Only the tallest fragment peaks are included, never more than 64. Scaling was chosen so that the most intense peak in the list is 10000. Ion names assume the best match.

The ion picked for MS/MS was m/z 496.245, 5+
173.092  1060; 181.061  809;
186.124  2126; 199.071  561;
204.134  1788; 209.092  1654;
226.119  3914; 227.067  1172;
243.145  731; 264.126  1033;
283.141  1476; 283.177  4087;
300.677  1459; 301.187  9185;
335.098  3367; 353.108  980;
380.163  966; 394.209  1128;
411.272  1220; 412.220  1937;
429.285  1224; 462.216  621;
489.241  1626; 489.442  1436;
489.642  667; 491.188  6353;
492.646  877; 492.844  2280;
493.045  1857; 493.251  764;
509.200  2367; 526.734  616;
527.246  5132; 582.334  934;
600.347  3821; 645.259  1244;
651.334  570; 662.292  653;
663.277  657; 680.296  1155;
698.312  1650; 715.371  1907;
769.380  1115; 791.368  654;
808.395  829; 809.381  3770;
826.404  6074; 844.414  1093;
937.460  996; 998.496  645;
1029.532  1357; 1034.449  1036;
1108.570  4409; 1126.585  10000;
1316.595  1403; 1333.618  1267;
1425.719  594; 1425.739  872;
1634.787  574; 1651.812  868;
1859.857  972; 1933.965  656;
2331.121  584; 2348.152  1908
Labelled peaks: 1126.585 is y11, 301.187 is y3, 826.404 is y8-H2O, 527.246 is int(PGKED), 1108.570 is y11-H2O, 283.177 is y3-H2O, 600.347 is y6, 509.200 is b5-NH3, 492.844 is parent-NH3(5+), 186.124 is y2-H2O, 412.220 is int(PGKE), 2348.152 is y23, 715.371 is y7, 493.045 is parent-NH3(5+)+i, 204.134 is y2, 300.677 is y6(2+), 1029.532 is y10, 1333.618 is b13-H2O, 429.285 is y4, 411.272 is y4-H2O, 227.067 is b2, 680.296 is b7, 844.414 is y8, 1034.449 is b10-H2O, 1859.857 is b18-H2O, 492.646 is parent-H2O(5+), 1425.739 is y14, 1651.812 is y16-H2O, 808.395 is b8, 243.145 is int(NK), 663.277 is b7-NH3, 1933.965 is y19-H2O, 791.368 is b8-NH3, 662.292 is b7-H2O, 526.734 is b10(2+), 2331.121 is b23, 651.334 is y19(3+), 199.071 is a2
Best hit: ED[-18.0106]GNKPGKEDGNKPGKEDGNKPGK (confidence 55%); else E[-18.0106]DGNKPGKEDGNKPGKEDGNKPGK (confidence 30%)
Taxon: Staphylococcus aureus

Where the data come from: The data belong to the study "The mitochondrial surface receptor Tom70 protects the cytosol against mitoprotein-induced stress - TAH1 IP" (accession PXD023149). Origin (species): Saccharomyces cerevisiae. The study examines how the mitochondrial outer membrane receptor Tom70 recruits cytosolic chaperones and protects the cytosol from mitochondrial precursor stress. This dataset is a GFP-Trap co-immunoprecipitation of a Tah1-related bait from yeast lysates analysed by LC-MS/MS to identify interaction partners. Conditions of this sample: material: cell lysate; extract: GFP-Trap immunoprecipitate. Proteolysis was carried out with trypsin. Acquired on Q Exactive HF. Fragments with a clear isotope pattern were recalculated as singly charged ions.